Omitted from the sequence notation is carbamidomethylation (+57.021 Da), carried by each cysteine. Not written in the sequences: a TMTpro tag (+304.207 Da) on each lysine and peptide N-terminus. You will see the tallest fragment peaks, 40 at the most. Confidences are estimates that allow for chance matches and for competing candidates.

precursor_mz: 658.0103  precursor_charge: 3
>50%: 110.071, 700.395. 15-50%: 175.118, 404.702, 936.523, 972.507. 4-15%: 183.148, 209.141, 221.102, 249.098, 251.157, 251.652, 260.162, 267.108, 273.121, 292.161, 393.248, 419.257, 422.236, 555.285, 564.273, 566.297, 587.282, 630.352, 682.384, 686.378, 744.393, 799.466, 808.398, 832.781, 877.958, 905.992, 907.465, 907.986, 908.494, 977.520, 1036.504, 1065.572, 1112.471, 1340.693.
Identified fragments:
H immonium	110.071
y1	175.118
internal-EH-H2O	249.098
internal-EH	267.108
y2-NH3	273.121
b1	419.257
b2	566.297
b7++	587.282
b3-CH4SO	630.352
y6-H2O	682.384
y6	700.395
b4-CH4SO	744.393
y7	799.466
b4	808.398
b5	907.465
y8	936.523
b6-CH4SO	972.507
b6	1036.504
y9	1065.572
Best candidate: NM[Oxidation]QNVEHVPLSLDR
Confidence in the match: 99%
Modified residues: oxidation on M2
Calculated mass: 1971.0169 Da
Backbone bonds with an ion: 8 of 13
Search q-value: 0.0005
Source protein: Proteasome subunit beta type-1 (PSMB1, P20618)

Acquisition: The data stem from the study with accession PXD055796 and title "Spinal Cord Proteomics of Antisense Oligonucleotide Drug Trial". The sample is from Homo sapiens. Sample conditions: run type: fraction series; material: spinal cord tissue; extract: high-pH reversed-phase peptide fraction; fraction: 60. Enzyme used for proteolysis: trypsin. Acquired on Orbitrap Astral with HCD.